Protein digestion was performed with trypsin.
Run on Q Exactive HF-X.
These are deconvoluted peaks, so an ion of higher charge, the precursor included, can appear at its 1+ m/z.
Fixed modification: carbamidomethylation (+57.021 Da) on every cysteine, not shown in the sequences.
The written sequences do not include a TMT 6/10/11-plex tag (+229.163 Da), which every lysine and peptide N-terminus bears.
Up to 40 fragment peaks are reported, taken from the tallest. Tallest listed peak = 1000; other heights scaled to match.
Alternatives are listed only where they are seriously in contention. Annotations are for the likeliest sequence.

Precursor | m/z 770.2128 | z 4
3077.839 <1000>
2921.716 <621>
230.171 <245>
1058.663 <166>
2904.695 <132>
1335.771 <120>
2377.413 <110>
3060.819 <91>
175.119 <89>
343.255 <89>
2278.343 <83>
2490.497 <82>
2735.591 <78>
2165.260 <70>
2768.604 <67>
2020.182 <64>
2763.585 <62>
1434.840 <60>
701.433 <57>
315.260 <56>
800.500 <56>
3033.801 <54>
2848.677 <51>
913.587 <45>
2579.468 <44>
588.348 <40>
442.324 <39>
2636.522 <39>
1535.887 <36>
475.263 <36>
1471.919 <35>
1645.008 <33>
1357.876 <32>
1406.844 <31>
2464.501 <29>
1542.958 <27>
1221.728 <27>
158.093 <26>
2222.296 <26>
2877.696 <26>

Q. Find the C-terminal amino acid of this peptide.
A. R, arginine.

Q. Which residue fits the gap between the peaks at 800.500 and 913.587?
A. A gap of 113.087 fits leucine or isoleucine (L/I), residue mass 113.084.

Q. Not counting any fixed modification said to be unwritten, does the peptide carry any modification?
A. No modifications to list.

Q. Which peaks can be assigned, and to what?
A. y1-NH3 = 158.09, y1 = 175.12, intact tag = 230.17, a1 = 315.26, b1 = 343.26, b2 = 442.32, y5 = 475.26, y6 = 588.35, y7 = 701.43, y8 = 800.50, y9 = 913.59, b6 = 1058.66, b7 = 1221.73, b8 = 1335.77, y11 = 1357.88, a9 = 1406.84, b9 = 1434.84, y12 = 1471.92, b10 = 1535.89, y13 = 1542.96, y17 = 2020.18, b14 = 2165.26, b15 = 2278.34, b16 = 2377.41, b17 = 2490.50, y21 = 2636.52, y22 = 2735.59, precursor = 3077.84

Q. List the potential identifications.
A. IVSGKDYNVTANSKLVIITAGAR (very strong, 99%)

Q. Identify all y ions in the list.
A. y1, y5, y6, y7, y8, y9, y11, y12, y13, y17, y21 and y22.

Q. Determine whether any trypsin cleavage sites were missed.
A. missed=2; after K5 and K14.

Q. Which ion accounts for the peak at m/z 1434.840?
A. mz=1434.840; ion=b9; description=the first 9 residues (IVSGKDYNV), charge 1+

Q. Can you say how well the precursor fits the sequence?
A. By calculation the m/z is 770.2127, which means an error of +0.1 ppm.